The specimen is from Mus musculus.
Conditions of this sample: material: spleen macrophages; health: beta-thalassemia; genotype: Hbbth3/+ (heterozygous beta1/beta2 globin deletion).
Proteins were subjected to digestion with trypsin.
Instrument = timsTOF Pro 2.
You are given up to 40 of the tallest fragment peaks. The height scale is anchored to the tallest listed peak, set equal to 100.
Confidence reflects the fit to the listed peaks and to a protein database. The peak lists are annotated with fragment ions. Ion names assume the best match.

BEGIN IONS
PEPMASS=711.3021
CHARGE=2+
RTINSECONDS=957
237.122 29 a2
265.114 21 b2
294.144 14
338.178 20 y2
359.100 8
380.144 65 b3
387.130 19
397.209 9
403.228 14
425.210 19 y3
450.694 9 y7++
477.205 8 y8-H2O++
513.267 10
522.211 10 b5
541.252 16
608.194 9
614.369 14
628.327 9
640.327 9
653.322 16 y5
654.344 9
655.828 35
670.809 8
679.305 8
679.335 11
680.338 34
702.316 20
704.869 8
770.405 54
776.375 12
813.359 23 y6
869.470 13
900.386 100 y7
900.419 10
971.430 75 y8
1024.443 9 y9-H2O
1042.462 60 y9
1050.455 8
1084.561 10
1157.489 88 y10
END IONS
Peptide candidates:
1) TYDAASC(+57.02)EVSYR (0.99)
Mods: carbamidomethylation on C7 | Formula: C59H88N16O23S | Monoisotopic mass: 1420.5929 Da | Precursor error: -2.3 ppm | Bonds covered: 8 of 11 | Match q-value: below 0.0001 | Source protein: C-type lectin domain family 5 member A (Clec5a, Q9R007) | Organism: Mus musculus | Order not shown by the fragments: T1-Y2, E8-V9, Y11-R12